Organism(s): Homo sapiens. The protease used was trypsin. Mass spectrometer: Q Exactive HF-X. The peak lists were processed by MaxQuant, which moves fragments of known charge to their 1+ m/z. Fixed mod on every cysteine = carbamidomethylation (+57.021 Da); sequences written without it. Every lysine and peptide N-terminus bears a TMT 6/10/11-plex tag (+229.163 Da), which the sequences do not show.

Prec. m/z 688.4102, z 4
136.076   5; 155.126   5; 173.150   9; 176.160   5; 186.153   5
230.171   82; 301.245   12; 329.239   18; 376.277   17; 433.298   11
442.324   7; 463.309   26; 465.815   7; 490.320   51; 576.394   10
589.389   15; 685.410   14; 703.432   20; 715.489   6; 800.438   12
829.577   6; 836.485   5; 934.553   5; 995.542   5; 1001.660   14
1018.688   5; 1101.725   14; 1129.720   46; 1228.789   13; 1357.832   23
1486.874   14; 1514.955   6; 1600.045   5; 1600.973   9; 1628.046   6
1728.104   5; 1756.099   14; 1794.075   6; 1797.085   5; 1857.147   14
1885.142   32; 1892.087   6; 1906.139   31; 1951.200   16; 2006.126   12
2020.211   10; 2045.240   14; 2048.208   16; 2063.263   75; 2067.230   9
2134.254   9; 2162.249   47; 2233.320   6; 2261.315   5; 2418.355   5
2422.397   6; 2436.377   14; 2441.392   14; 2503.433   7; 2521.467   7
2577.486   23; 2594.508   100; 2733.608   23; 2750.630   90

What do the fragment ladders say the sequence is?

A neutral mass of 2749.612 Da follows from the precursor at m/z 688.4102 with charge 4+.

y ladder, starting at 19.018 for water plus a proton, read from the C-terminus:
y1 376.277: +357.259 = K(+229.16)
y2 433.298: +57.021 = G
y3 490.320: +57.022 = G
y4 589.389: +99.069 = V
y5 703.432: +114.043 = N
y7 995.542: +292.110 = a gap (could be E + Y, in either order)
y 1951.200: +955.658 = a gap that this step does not resolve
y 2422.397: +471.197 = a gap that this step does not resolve
Subtracting the last y ion from MH+: 328.22 = V with the terminal +229.16

Series: b; read from: N-terminus; start: a proton (1.007):
b1 329.239: +328.232 = V with the terminal +229.16
b2 442.324: +113.085 = L/I
b4 685.410: +243.086 = a gap (could be D + Q, or E + N, or G + W, in either order)
b5 800.438: +115.028 = D
b7 1514.955: +714.517 = a mass that would fit K(+229.16) + K(+229.16)
b8 1628.046: +113.091 = L/I
b9 1756.099: +128.053 = Q
b10 1885.142: +129.043 = E
b11 2048.208: +163.066 = Y
b12 2162.249: +114.041 = N
b13 2261.315: +99.066 = V
(MH+ - H2O) less the final b ion: 471.29 = a gap (could be K(+229.16) + N, in either order)

From these steps alone: VL(243.086 Da)D(714.517 Da)LQEYNVGGK. L = Leu or Ile.

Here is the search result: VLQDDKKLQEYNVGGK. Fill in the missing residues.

243.086 = QD (calculated 243.086)
714.517 = K(+229.16)K(+229.16) (calculated 714.516)
Calculated mass 2749.615 Da; observed 2749.612 Da.

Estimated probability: 99%
Fragment assignments:
* 136.076 = Imm-Y
* 230.171 = intact tag
* 301.245 = a1
* 329.239 = b1
* 376.277 = y1
* 433.298 = y2
* 442.324 = b2
* 490.320 = y3
* 589.389 = y4
* 685.410 = b4
* 703.432 = y5
* 800.438 = b5
* 934.553 = b10-NH3++
* 995.542 = y7
* 1514.955 = b7
* 1600.045 = a8
* 1628.046 = b8
* 1728.104 = a9
* 1756.099 = b9
* 1857.147 = a10
* 1885.142 = b10
* 1951.200 = y11
* 2020.211 = a11
* 2048.208 = b11
* 2134.254 = a12
* 2162.249 = b12
* 2233.320 = a13
* 2261.315 = b13
* 2422.397 = y15
* 2750.630 = prec